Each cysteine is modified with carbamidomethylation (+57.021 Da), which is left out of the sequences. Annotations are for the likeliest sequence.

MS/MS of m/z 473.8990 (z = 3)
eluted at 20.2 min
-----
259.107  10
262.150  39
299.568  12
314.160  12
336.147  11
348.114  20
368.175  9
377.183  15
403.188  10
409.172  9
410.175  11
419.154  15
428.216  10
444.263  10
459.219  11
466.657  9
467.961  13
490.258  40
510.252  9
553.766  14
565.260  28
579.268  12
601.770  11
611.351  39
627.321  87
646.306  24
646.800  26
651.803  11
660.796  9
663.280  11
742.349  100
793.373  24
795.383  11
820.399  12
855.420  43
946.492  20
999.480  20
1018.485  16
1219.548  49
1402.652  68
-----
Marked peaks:
742.349 y(6)+
627.321 y(5)+
855.420 y(7)+
490.258 y(4)+
262.150 y(2)+
565.260 b(5)+
646.306 y(11)++
793.373 b(7)+
1018.485 y(8)+
377.183 y(3)+
314.160 y(5)++
601.770 y(10)-H2O++
428.216 y(7)++
ID: KADSYIDHIDSR (0.99)
Modifications: none
Molecular formula: C60H94N18O22
Theoretical neutral mass: 1418.6790 Da
Mass error: -2.7 ppm
Cleavages seen: 8 of 11
Protein match: Ferrichrome-iron receptor (CCNA_01856, A0A0H3C999)
Termini: one end was not made by the enzyme
Residues the ladder does not order: A2-S4, S11-R12

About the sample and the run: The analysed material came from Caulobacter vibrioides NA1000. The peptides come from proteins digested with trypsin. Instrument: timsTOF Pro.